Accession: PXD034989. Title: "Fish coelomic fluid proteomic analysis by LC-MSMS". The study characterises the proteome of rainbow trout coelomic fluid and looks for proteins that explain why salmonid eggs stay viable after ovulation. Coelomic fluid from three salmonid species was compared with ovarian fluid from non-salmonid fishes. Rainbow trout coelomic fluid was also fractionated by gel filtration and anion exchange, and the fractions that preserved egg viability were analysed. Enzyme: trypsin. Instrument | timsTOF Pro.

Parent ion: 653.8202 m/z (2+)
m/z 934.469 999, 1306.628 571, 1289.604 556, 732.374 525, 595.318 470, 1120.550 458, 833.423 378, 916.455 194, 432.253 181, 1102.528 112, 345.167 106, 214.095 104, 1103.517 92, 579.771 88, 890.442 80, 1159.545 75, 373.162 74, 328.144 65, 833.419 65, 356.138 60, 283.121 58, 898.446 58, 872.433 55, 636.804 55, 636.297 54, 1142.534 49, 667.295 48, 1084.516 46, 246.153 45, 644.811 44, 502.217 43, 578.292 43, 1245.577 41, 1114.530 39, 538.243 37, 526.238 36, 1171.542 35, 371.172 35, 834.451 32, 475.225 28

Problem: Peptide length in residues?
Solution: Its length is 10 residues.

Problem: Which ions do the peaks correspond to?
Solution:
246.153 y2 +AR
432.253 y4 +SV
595.318 y5 +Y
732.374 y6 +H
833.423 y7 +T
934.469 y8 +T
1120.550 y9 +W
373.162 b2 +WW
578.292 y5-NH3
916.455 y8-H2O
1102.528 y9-H2O
1103.517 y9-NH3
345.167 a2
644.811 precursor-H2O^2
1306.628 precursor
526.238 internal WTTH

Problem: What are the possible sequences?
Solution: WWTTHYSVAR [0.99]

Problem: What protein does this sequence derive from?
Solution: Complement factor H-like (LOC116046164, A0A8C9X943, Sander lucioperca), residues 375 to 384.

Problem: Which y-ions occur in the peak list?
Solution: y2, y4, y5, y6, y7, y8 and y9.